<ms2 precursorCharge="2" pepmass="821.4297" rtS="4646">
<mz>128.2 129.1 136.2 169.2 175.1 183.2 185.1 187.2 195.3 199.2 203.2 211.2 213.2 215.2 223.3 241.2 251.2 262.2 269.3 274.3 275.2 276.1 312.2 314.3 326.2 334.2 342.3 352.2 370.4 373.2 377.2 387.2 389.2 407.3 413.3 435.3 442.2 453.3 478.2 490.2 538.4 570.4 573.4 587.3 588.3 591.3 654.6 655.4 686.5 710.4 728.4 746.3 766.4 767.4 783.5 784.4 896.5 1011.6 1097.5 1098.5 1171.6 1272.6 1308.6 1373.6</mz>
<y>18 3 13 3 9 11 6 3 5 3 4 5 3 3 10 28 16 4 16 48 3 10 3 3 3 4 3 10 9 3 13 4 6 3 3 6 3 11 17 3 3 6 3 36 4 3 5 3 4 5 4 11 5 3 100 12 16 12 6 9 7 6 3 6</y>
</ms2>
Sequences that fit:
1. [Acetyl]-LLTTC[Carbamidomethyl]DIPVPTDVR [high, 85%]
PTMs: acetylation on the N-terminus and carbamidomethylation on C5 | Chemical formula: C71H120N18O24S | Matched intensity: 68% | Bond coverage: 12 of 13 | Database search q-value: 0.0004 | Order not shown by the fragments: L1-L2
Peaks accounted for: 783.5 is y7, 274.3 is y2, 587.3 is y5, 241.2 is a2, 128.2 is a1, 269.3 is b2, 896.5 is y8, 251.2 is b2-18, 784.4 is y7+i, 1011.6 is y9, 453.3 is b4-18, 746.3 is b6, 352.2 is b3-18, 175.1 is y1, 370.4 is b3, 1171.6 is y10, 570.4 is y5-17, 389.2 is y3, 1373.6 is y12, 1272.6 is y11, 766.4 is y7-17, 686.5 is y6, 728.4 is b6-18, 588.3 is y5+i, 342.3 is a3, 490.2 is y4, 767.4 is y7-17+i

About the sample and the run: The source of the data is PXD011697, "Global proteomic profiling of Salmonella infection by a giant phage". The sample: organism: Salmonella enterica serovar Typhimurium; material: cells; medium: M9CA medium with glucose. Digestion was done with trypsin. The instrument was Orbitrap Fusion Lumos. MS2 resolution: low (0.5 m/z tolerance).